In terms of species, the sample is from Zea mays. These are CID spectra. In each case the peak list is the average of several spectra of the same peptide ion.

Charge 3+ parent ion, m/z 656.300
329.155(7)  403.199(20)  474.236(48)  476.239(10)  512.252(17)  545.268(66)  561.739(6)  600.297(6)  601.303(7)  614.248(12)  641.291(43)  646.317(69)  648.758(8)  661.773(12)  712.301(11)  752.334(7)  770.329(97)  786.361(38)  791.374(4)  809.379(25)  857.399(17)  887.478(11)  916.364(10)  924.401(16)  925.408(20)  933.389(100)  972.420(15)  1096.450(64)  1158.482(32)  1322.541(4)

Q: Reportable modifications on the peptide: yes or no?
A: No, there is none to report.

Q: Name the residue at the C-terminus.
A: R, arginine.

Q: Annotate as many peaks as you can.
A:
mz,ion
403.20,y5
474.24,y6
545.27,y7
646.32,y8
809.38,y9
924.40,y10
770.33,y17^2+
600.30,b6
786.36,b8
857.40,b9
972.42,b10
1158.48,b12
329.16,y4-NH3
791.37,y9-H2O

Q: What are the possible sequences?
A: SRPSATGEADADYTAAGGGGR
Match confidence: 0.99
Other candidates: -

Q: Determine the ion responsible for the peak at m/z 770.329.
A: Ion y17^2+ is the peak at m/z 770.329: the last 17 residues (ATGEADADYTAAGGGGR), charge 2+.